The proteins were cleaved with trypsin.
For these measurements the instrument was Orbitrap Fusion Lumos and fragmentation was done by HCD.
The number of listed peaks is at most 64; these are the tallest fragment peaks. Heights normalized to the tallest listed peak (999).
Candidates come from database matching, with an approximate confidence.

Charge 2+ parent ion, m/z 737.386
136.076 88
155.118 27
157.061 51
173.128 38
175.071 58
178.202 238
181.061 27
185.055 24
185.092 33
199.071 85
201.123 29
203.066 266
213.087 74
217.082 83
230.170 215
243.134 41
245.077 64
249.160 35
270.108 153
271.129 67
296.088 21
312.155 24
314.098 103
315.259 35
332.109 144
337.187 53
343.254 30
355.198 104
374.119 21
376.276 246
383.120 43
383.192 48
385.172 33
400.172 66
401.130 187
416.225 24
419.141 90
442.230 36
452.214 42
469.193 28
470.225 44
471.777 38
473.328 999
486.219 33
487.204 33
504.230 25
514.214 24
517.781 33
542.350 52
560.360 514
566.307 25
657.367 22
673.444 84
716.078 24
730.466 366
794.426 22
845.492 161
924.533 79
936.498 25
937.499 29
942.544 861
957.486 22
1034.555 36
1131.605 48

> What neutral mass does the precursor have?
1472.757 Da, which is the difference m/z − 1.00728 multiplied by 2.

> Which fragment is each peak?
y1 = 376.276 | y2 = 473.328 | y3 = 560.360 | y4 = 673.444 | y5 = 730.466 | y6 = 845.492 | y7 = 942.544 | y7^2 = 471.777 | b2 = 203.066 | b3 = 332.109 | b4 = 419.141 | y3-H2O = 542.350 | y7-H2O = 924.533 | b2-H2O = 185.055 | b3-H2O = 314.098 | b4-H2O = 401.130 | b5-H2O = 514.214 | a2 = 175.071 | internal SL-CO = 173.128 | internal SP = 185.092 | internal ES-H2O = 199.071 | internal SL = 201.123 | internal PD = 213.087 | internal ES = 217.082 | internal DE = 245.077 | internal PDG = 270.108 | internal GLSP = 355.198 | internal LPDG = 383.192 | internal PDGLS = 470.225 | cleaved tag = 230.170

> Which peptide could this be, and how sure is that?
SDESLPDGLSPK(tmt)
Confidence: 99%

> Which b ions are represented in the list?
b2, b3 and b4.

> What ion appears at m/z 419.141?
The ion b4 accounts for m/z 419.141: the first 4 residues (SDES), charge 1+.